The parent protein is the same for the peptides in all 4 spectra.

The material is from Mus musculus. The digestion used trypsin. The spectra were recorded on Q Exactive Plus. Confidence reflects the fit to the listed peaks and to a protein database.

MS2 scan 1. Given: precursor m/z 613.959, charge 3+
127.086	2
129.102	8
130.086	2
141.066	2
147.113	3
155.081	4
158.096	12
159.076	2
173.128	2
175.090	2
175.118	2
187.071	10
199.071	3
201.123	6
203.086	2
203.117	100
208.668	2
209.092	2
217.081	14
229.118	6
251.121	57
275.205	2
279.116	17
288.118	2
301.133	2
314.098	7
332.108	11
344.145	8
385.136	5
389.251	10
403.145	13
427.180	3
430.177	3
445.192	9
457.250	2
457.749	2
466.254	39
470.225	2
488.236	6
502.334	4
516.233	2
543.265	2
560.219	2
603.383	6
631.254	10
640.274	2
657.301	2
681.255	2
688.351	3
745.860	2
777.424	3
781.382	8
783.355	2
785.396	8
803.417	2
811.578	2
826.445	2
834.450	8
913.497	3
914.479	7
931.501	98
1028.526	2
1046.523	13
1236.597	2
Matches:
- FMADTDLDPGC[Propionamide]TLNKK | high
Ion assignments: 931.501: y8; 251.121: a2; 466.254: y8^2; 279.116: b2; 217.081: int(DT); 1046.523: y9; 403.145: int(ADTD); 332.108: int(DTD); 187.071: int(AD); 389.251: y3; 445.192: int(DTDL); 834.450: y7; 129.102: y1-H2O; 344.145: int(DLD); 781.382: y14^2; 914.479: y8-NH3; 314.098: int(DTD-H2O); 229.118: int(DL); 603.383: y5; 201.123: int(DL-CO); 155.081: int(PG); 502.334: y4; 777.424: y6; 199.071: int(DT-H2O); 147.113: y1; 430.177: int(PGC[Propionamide]T); 913.497: y8-H2O; 688.351: y12^2; 203.086: int(MA); 275.205: y2; 288.118: int(ADT); 457.749: y8-H2O^2 M+1; 175.090: int(MA-CO); 657.301: int(PGC[Propionamide]TLN); 681.255: b6; 745.860: y13^2; 457.250: y8-H2O^2; 159.076: int(AD-CO); 130.086: y1-NH3; 1028.526: y9-H2O; 127.086: int(PG-CO)

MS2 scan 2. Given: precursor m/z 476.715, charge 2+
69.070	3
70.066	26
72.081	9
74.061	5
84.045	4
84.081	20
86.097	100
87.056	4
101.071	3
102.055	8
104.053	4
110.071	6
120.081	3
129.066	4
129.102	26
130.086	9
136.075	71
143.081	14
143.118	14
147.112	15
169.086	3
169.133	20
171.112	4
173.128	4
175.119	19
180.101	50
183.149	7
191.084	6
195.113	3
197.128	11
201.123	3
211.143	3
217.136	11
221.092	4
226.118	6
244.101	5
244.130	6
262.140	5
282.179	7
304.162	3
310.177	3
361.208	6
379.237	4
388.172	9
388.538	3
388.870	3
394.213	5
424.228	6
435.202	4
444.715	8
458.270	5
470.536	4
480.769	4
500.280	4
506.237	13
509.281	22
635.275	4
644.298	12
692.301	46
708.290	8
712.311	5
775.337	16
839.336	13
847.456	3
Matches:
- IM[Oxidation]GEAMER | very high
Ion assignments: 86.097: imm L/I; 692.301: y6; 175.119: y1; 775.337: y7-CH4SO; 839.336: y7; 506.237: y4; 197.128: b2-CH4SO; 102.055: imm E; 444.715: parent-CH4SO^2; 84.045: imm E-H2O; 104.053: imm M; 435.202: y3; 635.275: y5; 304.162: y2

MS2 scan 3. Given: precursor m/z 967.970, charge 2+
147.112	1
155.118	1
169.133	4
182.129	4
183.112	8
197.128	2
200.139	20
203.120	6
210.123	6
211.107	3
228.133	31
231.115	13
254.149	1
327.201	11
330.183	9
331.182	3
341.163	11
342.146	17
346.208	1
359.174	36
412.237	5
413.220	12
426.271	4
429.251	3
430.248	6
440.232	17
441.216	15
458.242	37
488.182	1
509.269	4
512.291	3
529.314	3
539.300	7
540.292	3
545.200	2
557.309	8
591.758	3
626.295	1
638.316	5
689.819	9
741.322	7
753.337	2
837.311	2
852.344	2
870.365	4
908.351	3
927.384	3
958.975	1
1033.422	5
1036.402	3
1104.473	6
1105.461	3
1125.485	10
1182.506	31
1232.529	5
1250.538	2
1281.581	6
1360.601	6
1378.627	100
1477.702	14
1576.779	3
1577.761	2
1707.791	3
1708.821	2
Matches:
- QVMVVPVGPTC[Propionamide]DEYAQK | high
Ion assignments: 1378.627: y12; 458.242: b4; 359.174: b3; 1182.506: y10; 228.133: b2; 200.139: a2; 440.232: b4-H2O; 342.146: b3-NH3; 441.216: b4-NH3; 1477.702: y13; 231.115: int(VM); 341.163: b3-H2O; 1125.485: y9; 330.183: int(VMV); 689.819: y12^2; 557.309: b5; 539.300: b5-H2O; 1360.601: y12-H2O; 210.123: b2-H2O; 203.120: int(VM-CO); 1281.581: y11; 430.248: a4; 638.316: y5; 169.133: int(VP-CO); 509.269: y4; 927.384: y7; 429.251: int(VMVV); 1707.791: y15; 540.292: b5-NH3; 529.314: a5; 331.182: a3; 591.758: y10^2; 1576.779: y14; 211.107: b2-NH3; 197.128: int(VP); 753.337: y6; 346.208: y3; 626.295: int(PVGPTC[Propionamide]); 254.149: int(PVG); 958.975: parent-H2O^2; 488.182: int(PTC[Propionamide]D); 147.112: y1

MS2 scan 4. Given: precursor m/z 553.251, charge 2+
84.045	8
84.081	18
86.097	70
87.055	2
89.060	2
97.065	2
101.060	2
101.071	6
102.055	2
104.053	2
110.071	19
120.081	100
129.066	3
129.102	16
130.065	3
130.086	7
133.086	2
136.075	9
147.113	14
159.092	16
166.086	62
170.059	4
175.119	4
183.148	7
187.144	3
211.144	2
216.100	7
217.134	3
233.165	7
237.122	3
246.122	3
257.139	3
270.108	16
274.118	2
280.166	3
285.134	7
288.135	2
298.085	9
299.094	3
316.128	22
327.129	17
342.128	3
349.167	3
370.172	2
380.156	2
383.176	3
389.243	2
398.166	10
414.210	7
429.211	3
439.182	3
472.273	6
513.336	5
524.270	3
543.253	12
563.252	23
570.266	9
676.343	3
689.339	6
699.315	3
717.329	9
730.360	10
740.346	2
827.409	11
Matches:
- WELNPGDGAF | very high
Ion assignments: 120.081: imm F; 86.097: imm L/I; 166.086: y1; 316.128: b2; 327.129: int(PGDG); 270.108: int(PGD); 159.092: imm W; 543.253: b4; 398.166: int(PGDGA); 84.045: imm E-H2O; 101.071: int(GA-CO); 237.122: y2; 429.211: b3; 129.066: int(GA); 87.055: imm N; 288.135: a2; 102.055: imm E

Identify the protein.
Threonine--tRNA ligase 1, cytoplasmic (Tars1, Q9D0R2).

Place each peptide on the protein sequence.
IMGEAMER (159-166), WELNPGDGAF (529-538), QVMVVPVGPTCDEYAQK (619-635), FMADTDLDPGCTLNKK (645-660).

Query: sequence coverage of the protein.
That is 51 of 722 residues, so 7%.